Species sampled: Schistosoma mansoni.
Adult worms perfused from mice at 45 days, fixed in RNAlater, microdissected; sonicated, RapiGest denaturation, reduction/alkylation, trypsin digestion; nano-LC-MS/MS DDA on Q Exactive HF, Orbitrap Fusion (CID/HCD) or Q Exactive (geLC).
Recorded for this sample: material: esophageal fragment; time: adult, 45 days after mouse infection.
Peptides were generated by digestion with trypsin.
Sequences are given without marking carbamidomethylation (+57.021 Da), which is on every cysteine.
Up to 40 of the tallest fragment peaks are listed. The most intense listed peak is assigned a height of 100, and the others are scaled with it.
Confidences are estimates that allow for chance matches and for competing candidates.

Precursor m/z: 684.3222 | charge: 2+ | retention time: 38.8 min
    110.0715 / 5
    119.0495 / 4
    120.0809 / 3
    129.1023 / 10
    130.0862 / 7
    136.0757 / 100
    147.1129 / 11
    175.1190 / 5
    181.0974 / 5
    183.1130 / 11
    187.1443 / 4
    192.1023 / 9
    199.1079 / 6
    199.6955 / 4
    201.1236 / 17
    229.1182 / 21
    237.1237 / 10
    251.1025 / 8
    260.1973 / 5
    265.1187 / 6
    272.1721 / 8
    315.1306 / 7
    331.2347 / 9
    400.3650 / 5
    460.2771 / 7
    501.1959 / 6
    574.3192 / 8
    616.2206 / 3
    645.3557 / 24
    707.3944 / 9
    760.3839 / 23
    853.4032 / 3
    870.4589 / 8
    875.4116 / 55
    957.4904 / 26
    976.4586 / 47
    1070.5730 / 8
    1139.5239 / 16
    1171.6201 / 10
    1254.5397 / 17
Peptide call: LDYTDDANEAIK (confident)
Molecular formula: C58H90N14O24 | Precursor error: +3.4 ppm | Matched intensity: 73% | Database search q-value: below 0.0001 | Protein's organism: Schistosoma mansoni | Observed mass: 1366.630 Da | Order taken from the database: none
Identified fragments: 129.10 y1-H2O | 130.09 y1-NH3 | 136.08 immonium Y | 147.11 y1 | 201.12 a2 | 229.12 b2 | 237.12 internal YT-CO | 260.20 y2 | 265.12 internal YT | 315.13 internal ANE | 331.23 y3 | 460.28 y4 | 574.32 y5 | 645.36 y6 | 760.38 y7 | 875.41 y8 | 976.46 y9 | 1139.52 y10 | 1254.54 y11